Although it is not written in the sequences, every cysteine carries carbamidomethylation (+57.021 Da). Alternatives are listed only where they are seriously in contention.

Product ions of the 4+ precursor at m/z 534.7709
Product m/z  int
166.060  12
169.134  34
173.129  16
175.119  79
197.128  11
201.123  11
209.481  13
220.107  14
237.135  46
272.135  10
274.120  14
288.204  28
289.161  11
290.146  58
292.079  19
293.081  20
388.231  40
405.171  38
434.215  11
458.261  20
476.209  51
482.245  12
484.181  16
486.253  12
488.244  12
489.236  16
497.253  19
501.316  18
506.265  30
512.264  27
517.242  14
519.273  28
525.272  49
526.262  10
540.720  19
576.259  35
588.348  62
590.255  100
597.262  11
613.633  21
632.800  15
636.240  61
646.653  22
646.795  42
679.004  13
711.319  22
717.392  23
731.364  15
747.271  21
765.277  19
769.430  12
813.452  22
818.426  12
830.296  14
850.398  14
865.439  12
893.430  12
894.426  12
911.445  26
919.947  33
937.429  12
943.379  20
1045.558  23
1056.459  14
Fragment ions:
  175.12 y1
  289.16 y2
  388.23 y3
  501.32 y4
  588.35 y5
  717.39 y6
  818.43 y7
  919.95 y15^2+
  613.63 y15^3+
  646.65 y16^3+
  679.00 y17^3+
  769.43 b7
  272.14 y2-NH3
  911.45 y15-NH3^2+
Candidate: TPVSERVTKCCTESLVNR
Match probability: 0.99
Also possible: none in contention
PTMs: only the fixed ones
Elemental formula: C86H150N28O31S2
Bond coverage: 11 of 17
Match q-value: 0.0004
Observed mass: 2135.054 Da
Residues whose order the peaks leave open: S4-V7, T8-C11

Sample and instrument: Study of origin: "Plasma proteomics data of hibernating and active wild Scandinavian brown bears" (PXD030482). Material from Ursus arctos arctos was analysed. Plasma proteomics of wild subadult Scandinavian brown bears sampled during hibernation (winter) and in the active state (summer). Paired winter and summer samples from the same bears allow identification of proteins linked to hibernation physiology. Recorded for this sample: material: blood plasma (EDTA); extract: 50K MWCO filter permeate. Protease for the digest: trypsin. How were the spectra acquired? On Q Exactive HF, using HCD.